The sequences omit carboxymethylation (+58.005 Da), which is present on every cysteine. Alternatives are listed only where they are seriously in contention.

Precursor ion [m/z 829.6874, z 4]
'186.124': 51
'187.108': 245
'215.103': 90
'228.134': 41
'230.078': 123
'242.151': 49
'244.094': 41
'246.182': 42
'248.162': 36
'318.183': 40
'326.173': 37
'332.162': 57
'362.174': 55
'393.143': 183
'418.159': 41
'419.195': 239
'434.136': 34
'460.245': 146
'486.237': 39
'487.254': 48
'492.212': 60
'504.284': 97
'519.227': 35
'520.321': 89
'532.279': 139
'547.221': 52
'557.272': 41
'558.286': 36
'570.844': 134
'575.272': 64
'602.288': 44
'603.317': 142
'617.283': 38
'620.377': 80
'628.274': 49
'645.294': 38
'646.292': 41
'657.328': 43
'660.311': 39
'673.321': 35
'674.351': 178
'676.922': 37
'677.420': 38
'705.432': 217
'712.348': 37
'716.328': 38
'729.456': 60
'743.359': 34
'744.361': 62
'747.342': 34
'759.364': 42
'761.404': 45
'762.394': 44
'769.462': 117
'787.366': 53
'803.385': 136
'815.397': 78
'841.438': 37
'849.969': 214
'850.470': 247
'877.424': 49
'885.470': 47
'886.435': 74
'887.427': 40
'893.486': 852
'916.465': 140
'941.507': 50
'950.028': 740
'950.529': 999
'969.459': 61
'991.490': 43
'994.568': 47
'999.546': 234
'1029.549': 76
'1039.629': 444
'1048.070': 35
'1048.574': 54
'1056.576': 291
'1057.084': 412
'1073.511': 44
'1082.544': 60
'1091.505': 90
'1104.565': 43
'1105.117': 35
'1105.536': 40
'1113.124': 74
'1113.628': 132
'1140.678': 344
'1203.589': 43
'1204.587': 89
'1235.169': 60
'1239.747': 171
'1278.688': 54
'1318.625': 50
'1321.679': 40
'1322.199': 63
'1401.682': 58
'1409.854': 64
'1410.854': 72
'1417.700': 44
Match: DVFGLAASSDQLNVISCQGLVTPGRP(+15.99)GISLVK
Match probability: 65%
Neutral mass: 3314.720 Da
Matched peaks: 187.108 = a2, 215.103 = b2, 228.134 = int LN, 242.151 = int QL, 244.094 = int DQ, 246.182 = y2, 318.183 = int FGL, 362.174 = b3, 418.159 = int SSDQ, 419.195 = b4, 434.136 = int SCQG, 504.284 = a5, 520.321 = y10++, 532.279 = b5, 570.844 = y11++, 603.317 = b6, 620.377 = y12++, 674.351 = b7, 676.922 = y13++, 677.420 = y13++ iso1, 705.432 = y14++, 729.456 = y7, 769.462 = y15++, 849.969 = y16++, 850.470 = y16++ iso1, 893.486 = y17++, 941.507 = y18-NH3++, 950.028 = y18++, 950.529 = y18++ iso1, 1039.629 = y10, 1048.070 = y20-NH3++, 1048.574 = y20-NH3++ iso1, 1056.576 = y20++, 1057.084 = y20++ iso1, 1091.505 = b11, 1113.124 = y21++, 1113.628 = y21++ iso1, 1140.678 = y11, 1204.587 = b12, 1239.747 = y12, 1318.625 = b13, 1409.854 = y14, 1410.854 = y14 iso1, 1417.700 = b14

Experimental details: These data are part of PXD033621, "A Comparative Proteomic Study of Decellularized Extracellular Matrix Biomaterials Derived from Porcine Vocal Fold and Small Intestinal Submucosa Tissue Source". The biological material was derived from Sus scrofa. Sample details: material: vocal fold; treatment: decellularized. The sample was digested using trypsin. The data come from Orbitrap Fusion.